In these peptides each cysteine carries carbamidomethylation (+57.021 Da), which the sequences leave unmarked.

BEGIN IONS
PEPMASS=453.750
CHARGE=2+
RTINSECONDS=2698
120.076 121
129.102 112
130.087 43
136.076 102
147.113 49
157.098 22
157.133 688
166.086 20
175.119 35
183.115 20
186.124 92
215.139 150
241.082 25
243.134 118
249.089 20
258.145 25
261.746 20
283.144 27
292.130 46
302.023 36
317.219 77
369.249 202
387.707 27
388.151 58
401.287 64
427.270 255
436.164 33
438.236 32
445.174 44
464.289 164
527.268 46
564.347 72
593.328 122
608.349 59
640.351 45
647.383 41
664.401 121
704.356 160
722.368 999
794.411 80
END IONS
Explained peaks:
129.102 → y1-H2O+
130.087 → y1-NH3+
147.113 → y1+
157.133 → a2+
215.139 → int IE-CO
243.134 → int IE
317.219 → y3+
464.289 → y4+
593.328 → y5+
704.356 → y6-H2O+
722.368 → y6+
Possible identities:
1) AIEEFGLK 99%
Modified residues: none; Molecular formula: C42H67N9O13; Monoisotopic mass: 905.4858 Da; Bonds covered: 5 of 7; Protein's organism: Plasmodium falciparum; Measured neutral mass: 905.485 Da

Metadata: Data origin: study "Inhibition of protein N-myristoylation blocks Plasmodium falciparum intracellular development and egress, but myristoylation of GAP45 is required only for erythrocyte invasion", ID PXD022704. Organism of origin: Plasmodium falciparum 3D7. The study tests how inhibiting N-myristoyltransferase with IMP-1002 during schizogony affects protein myristoylation in synchronized blood-stage Plasmodium falciparum. Parasites were metabolically labelled with the myristic acid analogue YnMyr for 11 hours (34 to 45 hours post-invasion) in the presence of IMP-1002 or DMSO. Labelled proteins were click-tagged, enriched on neutravidin and quantified label-free, with 3 biological replicates each injected 3 times. The sample: strain: 3D7; material: schizont-stage parasites (saponin-lysed infected erythrocytes); treatment: vehicle (DMSO); time: 11 hours labelling, 34 to 45 hours post-invasion; medium: RPMI 1640 with Albumax II; extract: YnMyr-labelled proteins, neutravidin enriched. The proteins were cleaved with trypsin. The instrument in this experiment was Q Exactive.